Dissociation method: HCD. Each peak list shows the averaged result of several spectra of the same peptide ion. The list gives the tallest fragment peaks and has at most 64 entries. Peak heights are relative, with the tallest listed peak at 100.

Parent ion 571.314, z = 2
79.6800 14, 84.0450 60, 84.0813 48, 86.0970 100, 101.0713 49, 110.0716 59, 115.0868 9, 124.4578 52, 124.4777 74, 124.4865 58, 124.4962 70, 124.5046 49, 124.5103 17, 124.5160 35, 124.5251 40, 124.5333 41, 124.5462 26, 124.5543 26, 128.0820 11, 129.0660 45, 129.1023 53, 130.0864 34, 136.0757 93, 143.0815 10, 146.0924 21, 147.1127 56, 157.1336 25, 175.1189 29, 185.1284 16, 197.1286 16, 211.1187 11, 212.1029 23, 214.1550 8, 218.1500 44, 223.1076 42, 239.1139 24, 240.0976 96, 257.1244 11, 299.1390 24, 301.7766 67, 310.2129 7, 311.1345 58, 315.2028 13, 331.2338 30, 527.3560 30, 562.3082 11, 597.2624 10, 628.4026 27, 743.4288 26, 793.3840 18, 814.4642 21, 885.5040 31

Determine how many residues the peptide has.
The peptide is 11 residues long.

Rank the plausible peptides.
QQAADTPVLAK (prob. 0.99)

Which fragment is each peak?
| m/z | ion |
|---|---|
| 86.0970 | L/I immonium |
| 240.0976 | b2-NH3 |
| 84.0450 | Q-NH3 immonium |
| 311.1345 | b3-NH3 |
| 147.1127 | y1 |
| 129.1023 | y1-H2O |
| 101.0713 | a1 |
| 84.0813 | K-NH3 immonium |
| 218.1500 | y2 |
| 130.0864 | y1-NH3 |
| 885.5040 | y9 |
| 331.2338 | y3 |
| 527.3560 | y5 |
| 628.4026 | y6 |
| 743.4288 | y7 |
| 239.1139 | b2-H2O |
| 814.4642 | y8 |
| 793.3840 | b8-H2O |
| 257.1244 | b2 |
| 562.3082 | p-H2O^2 |
| 597.2624 | b6-H2O |
| 310.2129 | int(PVL) |

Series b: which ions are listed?
b2.

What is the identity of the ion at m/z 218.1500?
m/z 218.1500, ion y2, the last 2 residues (AK), charge 1+.

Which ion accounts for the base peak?
Peak at m/z 86.0970, assigned L/I immonium: the immonium ion of leucine or isoleucine.

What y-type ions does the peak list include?
y1, y2, y3, y5, y6, y7, y8 and y9.